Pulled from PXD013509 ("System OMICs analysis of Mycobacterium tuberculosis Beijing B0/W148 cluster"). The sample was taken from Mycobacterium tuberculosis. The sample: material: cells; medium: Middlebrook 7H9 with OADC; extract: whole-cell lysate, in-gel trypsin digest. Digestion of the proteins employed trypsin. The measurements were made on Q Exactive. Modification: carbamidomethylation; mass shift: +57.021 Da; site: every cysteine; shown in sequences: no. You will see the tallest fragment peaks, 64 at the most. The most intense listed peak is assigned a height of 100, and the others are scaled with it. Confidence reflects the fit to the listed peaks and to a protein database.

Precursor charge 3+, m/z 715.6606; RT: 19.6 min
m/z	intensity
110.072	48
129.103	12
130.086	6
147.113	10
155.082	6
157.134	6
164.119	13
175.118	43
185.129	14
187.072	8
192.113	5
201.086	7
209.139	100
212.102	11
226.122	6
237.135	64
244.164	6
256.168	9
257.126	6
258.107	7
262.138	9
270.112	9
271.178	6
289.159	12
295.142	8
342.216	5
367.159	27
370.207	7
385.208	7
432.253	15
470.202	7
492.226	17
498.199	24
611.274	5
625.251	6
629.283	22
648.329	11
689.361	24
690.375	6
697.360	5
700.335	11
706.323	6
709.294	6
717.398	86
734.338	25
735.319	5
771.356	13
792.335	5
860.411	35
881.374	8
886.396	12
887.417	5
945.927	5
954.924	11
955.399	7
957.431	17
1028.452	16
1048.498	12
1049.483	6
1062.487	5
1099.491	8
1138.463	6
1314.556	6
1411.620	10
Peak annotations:
y1 +K: 147.113
y2 +D: 262.138
y4 +TE: 492.226
y5 +H: 629.283
y6 +A: 700.335
y7 +A: 771.356
y8 +D: 886.396
y9 +A: 957.431
y10 +A: 1028.452
y11 +A: 1099.491
y15: 1411.620
y15++: 706.323
y20++: 954.924
b2 +HV: 237.135
b7: 734.338
y1-H2O: 129.103
y1-NH3: 130.086
y5-H2O: 611.274
y20-H2O++: 945.927
a2: 209.139
internal PG: 155.082
internal AD: 187.072
internal PGG: 212.102
internal AAD: 258.107
internal PPGD: 367.159
internal PPGDM: 498.199
immonium H: 110.072
Peptide: HVPPGDMPGGTAAADAAHTEDK [secure, 99%]
Modified residues: none | Molecular formula: C89H137N27O33S | Theoretical neutral mass: 2143.9593 Da | Mass error: +0.3 ppm | Bond coverage: 12 of 21 | Source protein: Protein GrpE (grpE, P9WMT5) | Location: 33-54 | Protein's organism: Mycobacterium tuberculosis | Order not shown by the fragments: H1-V2, P3-M7, P8-T11, T19-E20